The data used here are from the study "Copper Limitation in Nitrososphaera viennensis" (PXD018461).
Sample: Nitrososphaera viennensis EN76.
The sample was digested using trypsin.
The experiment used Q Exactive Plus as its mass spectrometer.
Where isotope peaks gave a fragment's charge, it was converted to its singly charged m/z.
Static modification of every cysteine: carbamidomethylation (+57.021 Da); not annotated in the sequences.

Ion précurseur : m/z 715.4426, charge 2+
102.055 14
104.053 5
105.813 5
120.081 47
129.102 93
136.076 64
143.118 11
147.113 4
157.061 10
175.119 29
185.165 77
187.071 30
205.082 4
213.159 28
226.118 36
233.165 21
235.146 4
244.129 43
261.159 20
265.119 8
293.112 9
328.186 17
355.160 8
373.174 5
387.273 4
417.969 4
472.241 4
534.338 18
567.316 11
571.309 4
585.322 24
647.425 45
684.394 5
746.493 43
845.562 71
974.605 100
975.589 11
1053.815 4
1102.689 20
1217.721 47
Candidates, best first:
#1 LVDKEVVLFLVR [0.99]
Mods: none; Formula: C68H116N16O17; Monoisotopic mass: 1428.8704 Da; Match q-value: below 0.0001; From protein: Bis(5'-nucleosyl)-tetraphosphatase [asymmetrical] (NVIE_017110, A0A060HHA9); Organism: Nitrososphaera viennensis; Measured neutral mass: 1428.871 Da; Order not fixed by the main ion series: L1-V2, L10-V11
Ions assigned:
y(1) +R: 175.119
y(3) +LV: 387.273
y(4) +F: 534.338
y(5) +L: 647.425
y(6) +V: 746.493
y(7) +V: 845.562
y(8) +E: 974.605
y(9) +K: 1102.689
y(10) +D: 1217.721
b(2) +LV: 213.159
b(3) +D: 328.186
b(5) +KE: 585.322
b(6) +V: 684.394
b(5)-H2O: 567.316
a(2): 185.165
internal LF-CO: 233.165
internal DK: 244.129
internal LF: 261.159
internal DKE-H2O: 355.160
internal DKE: 373.174
internal VDKE: 472.241
immonium E: 102.055
immonium F: 120.081